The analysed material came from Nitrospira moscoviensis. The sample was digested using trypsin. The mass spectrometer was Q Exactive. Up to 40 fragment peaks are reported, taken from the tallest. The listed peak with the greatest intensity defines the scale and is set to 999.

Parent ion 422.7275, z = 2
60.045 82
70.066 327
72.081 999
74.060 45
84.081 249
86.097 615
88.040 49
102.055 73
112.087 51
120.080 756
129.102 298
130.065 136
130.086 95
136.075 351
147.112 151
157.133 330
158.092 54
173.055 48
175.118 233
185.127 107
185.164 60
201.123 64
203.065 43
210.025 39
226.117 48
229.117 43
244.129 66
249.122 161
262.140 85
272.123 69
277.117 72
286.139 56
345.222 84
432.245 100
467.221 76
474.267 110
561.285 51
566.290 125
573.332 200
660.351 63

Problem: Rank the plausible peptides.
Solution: DGVVEGLR (99%)

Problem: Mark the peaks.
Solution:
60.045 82 n/a
70.066 327 n/a
72.081 999 Imm-V
74.060 45 n/a
84.081 249 n/a
86.097 615 Imm-L/I
88.040 49 a1
102.055 73 Imm-E
112.087 51 Imm-R-NH3
120.080 756 n/a
129.102 298 n/a
130.065 136 n/a
130.086 95 n/a
136.075 351 n/a
147.112 151 n/a
157.133 330 n/a
158.092 54 y1-NH3
173.055 48 b2
175.118 233 y1
185.127 107 n/a
185.164 60 n/a
201.123 64 n/a
203.065 43 n/a
210.025 39 n/a
226.117 48 n/a
229.117 43 n/a
244.129 66 a3
249.122 161 n/a
262.140 85 n/a
272.123 69 b3
277.117 72 n/a
286.139 56 int VEG
345.222 84 y3
432.245 100 n/a
467.221 76 n/a
474.267 110 y4
561.285 51 n/a
566.290 125 n/a
573.332 200 y5
660.351 63 n/a

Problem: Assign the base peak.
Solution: For m/z 72.081, the assignment is Imm-V: the immonium ion of valine.

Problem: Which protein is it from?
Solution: non-specific protein-tyrosine kinase (NITMOv2_3413, A0A0K2GFR4), residues 107 to 114.

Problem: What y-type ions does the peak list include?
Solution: y1, y3, y4 and y5.

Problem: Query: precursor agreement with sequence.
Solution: From the calculated m/z, 422.7298, an error of -5.4 ppm follows.